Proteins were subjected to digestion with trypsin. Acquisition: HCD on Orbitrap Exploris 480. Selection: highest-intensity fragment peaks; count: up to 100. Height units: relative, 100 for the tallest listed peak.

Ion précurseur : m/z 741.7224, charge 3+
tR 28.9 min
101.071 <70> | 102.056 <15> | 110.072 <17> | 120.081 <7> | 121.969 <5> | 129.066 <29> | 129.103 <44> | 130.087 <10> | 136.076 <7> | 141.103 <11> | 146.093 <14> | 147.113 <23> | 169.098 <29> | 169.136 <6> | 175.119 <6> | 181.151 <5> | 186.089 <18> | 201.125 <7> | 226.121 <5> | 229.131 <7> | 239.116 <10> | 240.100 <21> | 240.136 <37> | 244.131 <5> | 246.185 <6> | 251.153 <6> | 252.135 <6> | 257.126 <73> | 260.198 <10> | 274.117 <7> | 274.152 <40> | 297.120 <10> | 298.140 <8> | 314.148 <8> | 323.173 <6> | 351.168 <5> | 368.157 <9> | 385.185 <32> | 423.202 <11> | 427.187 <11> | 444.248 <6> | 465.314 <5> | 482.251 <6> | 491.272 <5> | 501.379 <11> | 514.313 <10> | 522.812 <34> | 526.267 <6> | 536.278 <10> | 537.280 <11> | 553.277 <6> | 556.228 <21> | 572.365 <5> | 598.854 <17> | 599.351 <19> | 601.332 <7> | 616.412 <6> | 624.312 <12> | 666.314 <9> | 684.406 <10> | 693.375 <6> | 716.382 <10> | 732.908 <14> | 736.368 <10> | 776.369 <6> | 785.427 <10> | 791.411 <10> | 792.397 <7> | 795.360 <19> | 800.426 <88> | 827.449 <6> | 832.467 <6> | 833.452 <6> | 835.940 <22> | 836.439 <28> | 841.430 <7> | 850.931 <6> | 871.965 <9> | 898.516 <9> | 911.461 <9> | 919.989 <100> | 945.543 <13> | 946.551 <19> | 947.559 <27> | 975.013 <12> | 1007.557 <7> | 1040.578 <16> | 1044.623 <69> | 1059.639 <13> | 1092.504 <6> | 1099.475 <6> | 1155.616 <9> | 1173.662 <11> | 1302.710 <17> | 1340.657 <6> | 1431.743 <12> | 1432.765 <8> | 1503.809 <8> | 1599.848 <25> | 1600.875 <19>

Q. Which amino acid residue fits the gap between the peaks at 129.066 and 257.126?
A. It works out to 128.060, which fits glutamine (Q) (residue mass 128.059).

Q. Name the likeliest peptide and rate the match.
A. AGQQPAAPAEEEPSLMDKILK
Match probability: 99%
Alternatives: none close

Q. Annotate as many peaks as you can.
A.
101.071 → a2
102.056 → E immonium
129.066 → b2
129.103 → y1-H2O
130.087 → y1-NH3
141.103 → PA-CO internal
147.113 → y1
169.098 → PA internal
186.089 → GQ internal
201.125 → SL internal
226.121 → QP internal
229.131 → a3
239.116 → b3-H2O
240.100 → b3-NH3
240.136 → PAA internal
244.131 → DK internal
257.126 → b3
260.198 → y2
298.140 → PAE internal
314.148 → GQQ internal
368.157 → b4-NH3
385.185 → b4
427.187 → PAEE internal
501.379 → y4
522.812 → y9++
553.277 → b6
556.228 → PAEEE internal
616.412 → y5
624.312 → b7
716.382 → y12++
791.411 → y14-H2O++
792.397 → b9
800.426 → y14++
835.940 → y15++
836.439 → y15++ isotope
911.461 → y17-NH3++
919.989 → y17++
947.559 → y8
975.013 → y18-H2O++
1044.623 → y9
1173.662 → y10
1302.710 → y11
1431.743 → y12
1599.848 → y14